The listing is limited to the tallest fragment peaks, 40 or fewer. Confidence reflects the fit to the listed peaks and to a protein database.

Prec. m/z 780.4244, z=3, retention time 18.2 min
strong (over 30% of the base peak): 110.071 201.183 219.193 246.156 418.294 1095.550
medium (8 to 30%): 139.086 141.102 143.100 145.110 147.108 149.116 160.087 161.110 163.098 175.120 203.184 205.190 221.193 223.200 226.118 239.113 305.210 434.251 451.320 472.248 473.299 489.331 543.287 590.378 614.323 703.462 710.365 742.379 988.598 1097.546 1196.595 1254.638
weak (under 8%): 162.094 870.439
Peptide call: (+304.21)-IATITTTHTPQQQAAPEAR
Probability: 99%
Formula: C93[13C]7H167N30[15N]O33 | Monoisotopic mass: 2338.2548 Da | Precursor error: -1.5 ppm | Share of listed intensity explained: 51% | From protein: Membrane associated guanylate kinase, WW and PDZ domain containing 1b (A0A3Q1FLL8) | Taxon: Acanthochromis polyacanthus | Measured neutral mass: 2338.251 Da
Peak labels: 110.071 imm(H), 175.120 y1, 226.118 PQ internal, 239.113 TH internal, 246.156 y2, 305.210 cleaved tag, 418.294 b1, 472.248 y4, 489.331 b2, 543.287 y5, 590.378 b3, 614.323 y6, 703.462 b4, 742.379 y7, 870.439 y8, 988.598 b7-H2O, 1095.550 y10, 1196.595 y11

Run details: The sample originates from Acanthochromis polyacanthus. The sample: material: whole brain; time: juvenile, 5 weeks old; extract: protein, tryptic peptides, SCX fractionated; mixed channels: control and elevated CO2 (short-term, long-term, inter-generational) for sensitive and tolerant parental phenotypes. Peptides were produced with trypsin as the protease. The mass spectrometer used for acquisition was Q Exactive HF.